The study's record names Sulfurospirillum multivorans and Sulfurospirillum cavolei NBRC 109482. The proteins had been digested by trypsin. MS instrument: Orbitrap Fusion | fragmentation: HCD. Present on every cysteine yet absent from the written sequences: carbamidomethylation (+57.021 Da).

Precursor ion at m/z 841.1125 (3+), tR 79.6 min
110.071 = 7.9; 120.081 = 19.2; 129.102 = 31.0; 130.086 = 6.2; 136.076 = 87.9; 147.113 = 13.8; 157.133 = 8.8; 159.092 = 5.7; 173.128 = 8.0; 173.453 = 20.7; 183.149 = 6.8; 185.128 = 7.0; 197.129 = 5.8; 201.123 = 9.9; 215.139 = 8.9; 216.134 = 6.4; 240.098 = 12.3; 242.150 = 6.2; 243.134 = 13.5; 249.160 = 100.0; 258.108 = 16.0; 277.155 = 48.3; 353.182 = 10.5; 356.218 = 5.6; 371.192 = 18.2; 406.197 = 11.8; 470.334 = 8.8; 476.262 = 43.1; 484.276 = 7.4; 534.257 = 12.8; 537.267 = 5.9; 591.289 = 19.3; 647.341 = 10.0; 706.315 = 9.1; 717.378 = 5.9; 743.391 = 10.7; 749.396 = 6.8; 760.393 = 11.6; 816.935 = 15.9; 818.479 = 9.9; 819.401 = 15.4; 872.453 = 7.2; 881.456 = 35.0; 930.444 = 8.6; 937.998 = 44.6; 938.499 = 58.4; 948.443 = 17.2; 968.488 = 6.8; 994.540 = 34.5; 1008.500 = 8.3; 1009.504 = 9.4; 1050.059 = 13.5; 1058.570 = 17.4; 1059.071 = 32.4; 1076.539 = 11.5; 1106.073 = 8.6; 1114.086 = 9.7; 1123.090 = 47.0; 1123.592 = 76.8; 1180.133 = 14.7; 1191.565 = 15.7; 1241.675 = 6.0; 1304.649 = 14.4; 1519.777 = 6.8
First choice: YLEQLIELSKLDKEIDDFGPR (confidence 0.99)
Bond coverage: 15 of 20 | Protein: C4-type zinc ribbon domain-containing protein (SMUL_2294, A0AA86APM3) | Position in protein: 4-24 | Protein's organism: Sulfurospirillum multivorans | Order not fixed by the main ion series: Y1-L2, S9-K10, F18-R21
Ions assigned: a2 = 249.160 | imm. Y = 136.076 | y19²⁺+i = 1123.592 | y16²⁺+i = 938.499 | b2 = 277.155 | y19²⁺ = 1123.090 | y16²⁺ = 937.998 | y4 = 476.262 | y15²⁺ = 881.456 | y17²⁺ = 994.540 | y18²⁺+i = 1059.071 | y5 = 591.289 | imm. F = 120.081 | int. LEQ = 371.192 | y18²⁺ = 1058.570 | y8 = 948.443 | int. EQ = 258.108 | y14²⁺ = 816.935 | y10 = 1191.565 | y7 = 819.401 | y11 = 1304.649 | int. LE = 243.134 | y18-NH3²⁺ = 1050.059 | b4 = 534.257 | int. EQ-H2O = 240.098 | b3 = 406.197 | y13²⁺ = 760.393 | y9 = 1076.539 | int. LEQ-H2O = 353.182 | b5 = 647.341 | int. LS = 201.123 | y19-H2O²⁺ = 1114.086 | y6 = 706.315 | int. LE-CO = 215.139 | int. LS-CO = 173.128 | int. LEQL = 484.276 | y13 = 1519.777 | int. SK = 216.134 | int. QL = 242.150 | int. LIE = 356.218